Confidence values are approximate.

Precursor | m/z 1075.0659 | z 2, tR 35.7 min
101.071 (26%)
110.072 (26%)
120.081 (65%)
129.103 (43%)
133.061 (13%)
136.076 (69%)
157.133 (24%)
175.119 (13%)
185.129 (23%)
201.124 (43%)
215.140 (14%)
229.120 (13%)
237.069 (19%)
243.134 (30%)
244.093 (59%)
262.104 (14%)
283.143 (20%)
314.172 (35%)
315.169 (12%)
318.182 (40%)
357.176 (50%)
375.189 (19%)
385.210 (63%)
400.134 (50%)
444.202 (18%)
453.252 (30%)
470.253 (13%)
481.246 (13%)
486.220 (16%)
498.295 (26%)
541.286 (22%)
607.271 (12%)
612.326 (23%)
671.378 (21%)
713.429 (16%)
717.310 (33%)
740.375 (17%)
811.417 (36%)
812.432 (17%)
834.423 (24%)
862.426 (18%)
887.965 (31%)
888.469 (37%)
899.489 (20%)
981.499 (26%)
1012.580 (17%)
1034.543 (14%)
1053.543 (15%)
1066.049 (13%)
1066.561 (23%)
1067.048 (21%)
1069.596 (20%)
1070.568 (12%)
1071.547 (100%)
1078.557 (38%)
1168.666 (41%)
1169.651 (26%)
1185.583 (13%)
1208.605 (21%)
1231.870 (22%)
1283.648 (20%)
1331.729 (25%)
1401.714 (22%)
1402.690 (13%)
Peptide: AIEAIKSGELGVYSLNELEN
ID confidence: strong
Other candidates: n/a
Mods: none
Chemical formula: C94H153N23O34
Theoretical neutral mass: 2148.0950 Da
Precursor mass error: +10.3 ppm
Matched intensity: 37%
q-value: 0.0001
Measured neutral mass: 2148.117 Da
Order not fixed by the main ion series: A1-I2, K6-S7, G8-E9, S14-E17
Fragment annotation: 136.08 (immonium Y); 385.21 (b4); 244.09 (y2-H2O); 357.18 (y3-H2O); 1168.67 (b12); 888.47 (b17²⁺ M+1); 314.17 (b3); 887.97 (b17²⁺); 498.30 (b5); 1331.73 (b13); 157.13 (a2); 185.13 (b2); 899.49 (b9); 1069.60 (b11); 375.19 (y3); 1012.58 (b10); 486.22 (y4-H2O); 713.43 (b7); 262.10 (y2); 1066.05 (p-H2O²⁺); 133.06 (y1); 315.17 (SLN internal)

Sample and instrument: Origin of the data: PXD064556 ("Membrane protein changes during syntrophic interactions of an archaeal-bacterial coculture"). Species listed for the study: Nitratidesulfovibrio vulgaris str. Hildenborough and Methanococcus maripaludis S2. Experimental condition: treatment: monoculture; material: whole cells; medium: CCMA medium, anaerobic, 37 °C; time: stationary phase. Proteins were digested with trypsin. The instrument was Orbitrap Exploris 480, and the fragmentation method was HCD.